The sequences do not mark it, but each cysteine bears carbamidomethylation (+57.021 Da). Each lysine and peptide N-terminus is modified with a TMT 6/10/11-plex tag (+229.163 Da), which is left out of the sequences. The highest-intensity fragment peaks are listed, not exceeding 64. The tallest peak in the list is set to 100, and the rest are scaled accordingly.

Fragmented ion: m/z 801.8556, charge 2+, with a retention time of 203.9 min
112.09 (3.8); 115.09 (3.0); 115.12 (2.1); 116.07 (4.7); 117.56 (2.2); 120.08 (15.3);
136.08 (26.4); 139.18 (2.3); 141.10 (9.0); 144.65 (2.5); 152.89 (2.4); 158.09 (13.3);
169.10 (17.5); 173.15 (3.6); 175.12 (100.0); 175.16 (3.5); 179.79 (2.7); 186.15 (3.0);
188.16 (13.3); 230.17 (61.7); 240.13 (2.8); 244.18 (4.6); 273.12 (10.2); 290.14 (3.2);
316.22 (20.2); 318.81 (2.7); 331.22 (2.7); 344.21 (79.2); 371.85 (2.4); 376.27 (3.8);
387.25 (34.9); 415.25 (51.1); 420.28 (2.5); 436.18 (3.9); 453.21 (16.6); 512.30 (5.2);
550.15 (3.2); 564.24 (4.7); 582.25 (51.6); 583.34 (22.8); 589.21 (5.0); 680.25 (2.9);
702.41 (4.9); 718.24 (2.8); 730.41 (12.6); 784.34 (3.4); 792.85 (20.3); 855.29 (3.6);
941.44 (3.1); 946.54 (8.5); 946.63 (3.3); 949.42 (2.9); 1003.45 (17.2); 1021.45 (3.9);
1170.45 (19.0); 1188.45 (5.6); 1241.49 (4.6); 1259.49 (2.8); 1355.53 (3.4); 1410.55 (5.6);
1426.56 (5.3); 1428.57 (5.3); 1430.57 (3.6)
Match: no confident match
Neutral mass: 1601.697 Da

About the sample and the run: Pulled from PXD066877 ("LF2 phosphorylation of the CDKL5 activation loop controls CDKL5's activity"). Organism(s): Chlamydomonas reinhardtii. Recorded for this sample: method: TMT 6-plex, Q Exactive Plus. Digestion was done with trypsin. MS/MS fragmentation: HCD.